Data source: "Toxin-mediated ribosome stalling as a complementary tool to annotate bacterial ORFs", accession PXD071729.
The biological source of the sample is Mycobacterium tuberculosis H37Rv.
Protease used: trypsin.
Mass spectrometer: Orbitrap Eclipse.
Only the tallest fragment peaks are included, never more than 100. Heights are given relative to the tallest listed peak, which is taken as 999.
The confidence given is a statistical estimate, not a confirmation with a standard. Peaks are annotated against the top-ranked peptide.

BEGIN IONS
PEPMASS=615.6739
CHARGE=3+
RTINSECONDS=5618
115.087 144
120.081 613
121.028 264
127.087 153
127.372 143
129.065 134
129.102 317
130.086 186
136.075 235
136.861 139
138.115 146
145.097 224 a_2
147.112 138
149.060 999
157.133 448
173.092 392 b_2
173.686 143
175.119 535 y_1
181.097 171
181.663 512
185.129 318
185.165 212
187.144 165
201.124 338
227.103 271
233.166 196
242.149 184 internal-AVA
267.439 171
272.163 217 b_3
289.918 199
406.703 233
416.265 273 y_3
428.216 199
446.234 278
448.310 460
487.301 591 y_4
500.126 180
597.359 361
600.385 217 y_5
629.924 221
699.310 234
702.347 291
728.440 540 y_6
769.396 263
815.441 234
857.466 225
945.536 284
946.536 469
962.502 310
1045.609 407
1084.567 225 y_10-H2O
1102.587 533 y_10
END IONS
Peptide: TAVASTIVSGTEQLALQR
P(correct): 90%
Formula: C78H137N23O28 | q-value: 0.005 | Protein's organism: Mycobacterium tuberculosis | Neutral mass: 1844.000 Da | Stretches of unproven order: T1-A2, A4-V8, S9-E12, L16-Q17